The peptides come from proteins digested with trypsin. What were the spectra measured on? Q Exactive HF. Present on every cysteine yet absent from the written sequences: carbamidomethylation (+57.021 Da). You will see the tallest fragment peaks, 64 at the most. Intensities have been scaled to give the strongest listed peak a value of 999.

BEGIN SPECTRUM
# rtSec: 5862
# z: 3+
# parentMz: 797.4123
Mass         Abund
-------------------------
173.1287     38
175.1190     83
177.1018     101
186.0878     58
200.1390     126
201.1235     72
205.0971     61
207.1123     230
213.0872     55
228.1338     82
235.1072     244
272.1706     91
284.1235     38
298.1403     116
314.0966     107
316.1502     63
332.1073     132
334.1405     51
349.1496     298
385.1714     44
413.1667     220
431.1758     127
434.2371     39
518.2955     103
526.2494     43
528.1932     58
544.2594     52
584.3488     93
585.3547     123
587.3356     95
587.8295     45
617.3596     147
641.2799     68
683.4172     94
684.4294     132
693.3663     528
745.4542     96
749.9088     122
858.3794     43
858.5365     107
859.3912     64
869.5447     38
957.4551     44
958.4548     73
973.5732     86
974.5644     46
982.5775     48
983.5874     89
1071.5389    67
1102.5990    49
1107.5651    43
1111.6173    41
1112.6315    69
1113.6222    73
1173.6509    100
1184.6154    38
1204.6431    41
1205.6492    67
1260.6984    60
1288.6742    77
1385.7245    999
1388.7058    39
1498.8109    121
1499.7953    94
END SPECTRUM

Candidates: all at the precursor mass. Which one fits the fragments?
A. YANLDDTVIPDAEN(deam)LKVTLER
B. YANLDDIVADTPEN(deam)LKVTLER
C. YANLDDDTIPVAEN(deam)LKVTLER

Candidate A.

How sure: very high
What each peak is:
- 175.1190: y1
- 518.2955: y4
- 617.3596: y5
- 745.4542: y6
- 858.5365: y7
- 973.5732: y8
- 1102.5990: y9
- 1173.6509: y10
- 587.3356: y10^2
- 1288.6742: y11
- 1385.7245: y12
- 693.3663: y12^2
- 1498.8109: y13
- 749.9088: y13^2
- 235.1072: b2
- 349.1496: b3
- 207.1123: a2
- 173.1287: internal TV-28
- 186.0878: internal AN
- 200.1390: internal NL-28
- 201.1235: internal TV
- 213.0872: internal PD
- 228.1338: internal NL
- 284.1235: internal PDA
- 298.1403: internal DTV-18
- 314.0966: internal DDT-18
- 316.1502: internal DTV
- 332.1073: internal DDT
- 413.1667: internal PDAE
- 431.1758: internal DDTV
- 528.1932: internal PDAEN(deam)
- 641.2799: internal PDAEN(deam)L